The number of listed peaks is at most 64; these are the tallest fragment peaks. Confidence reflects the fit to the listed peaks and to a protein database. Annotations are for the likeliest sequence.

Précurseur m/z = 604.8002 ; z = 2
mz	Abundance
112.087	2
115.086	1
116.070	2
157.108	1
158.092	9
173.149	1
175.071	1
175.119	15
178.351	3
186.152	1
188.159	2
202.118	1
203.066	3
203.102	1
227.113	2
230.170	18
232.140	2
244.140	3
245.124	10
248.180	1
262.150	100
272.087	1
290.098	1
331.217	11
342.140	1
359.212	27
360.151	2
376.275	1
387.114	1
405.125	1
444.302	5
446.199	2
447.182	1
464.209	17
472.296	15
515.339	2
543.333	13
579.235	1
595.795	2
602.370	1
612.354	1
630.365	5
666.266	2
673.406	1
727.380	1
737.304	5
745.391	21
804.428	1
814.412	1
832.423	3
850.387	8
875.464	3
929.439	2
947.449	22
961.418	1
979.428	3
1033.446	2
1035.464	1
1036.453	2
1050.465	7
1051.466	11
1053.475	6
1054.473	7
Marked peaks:
mz,ion
112.087,immonium R-NH3
157.108,y1-H2O
158.092,y1-NH3
175.071,internal-SD-CO
175.119,y1
203.066,internal-SD
230.170,intact tag
244.140,y2-H2O
245.124,y2-NH3
262.150,y2
272.087,internal-SDS-H2O
290.098,internal-SDS
331.217,a1
359.212,b1
360.151,y3-NH3
405.125,internal-SDSD
444.302,a2
446.199,y4-H2O
447.182,y4-NH3
464.209,y4
472.296,b2
515.339,a3
543.333,b3
579.235,y5
595.795,prec-H2O++
602.370,a4
612.354,b4-H2O
630.365,b4
666.266,y6
727.380,b5-H2O
737.304,y7
745.391,b5
804.428,a6
814.412,b6-H2O
832.423,b6
850.387,y8
929.439,b7-H2O
947.449,b7
Suggested sequence: (+229.16)-EIASDSDSR
Conf.: 99%
Other possibilities: none
Mods: a TMT 6/10/11-plex tag on the N-terminus; Chemical formula: C45[13C]4H82N13[15N]O21; Bonds covered: 8 of 8; Neutral mass: 1207.586 Da

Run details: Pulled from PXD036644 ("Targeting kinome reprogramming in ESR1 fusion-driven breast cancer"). Species listed for the study: Homo sapiens and Mus musculus. The study profiles proteome, phosphoproteome and enriched kinome of estrogen receptor-positive breast cancer patient-derived xenograft tumors, including ESR1 fusion-driven models, to find kinase reprogramming that could be targeted. Tumors were compared in multiplexed TMT experiments with deep fractionation and by targeted kinobead assays. Protease used: trypsin. Instrument: LTQ Orbitrap, HCD.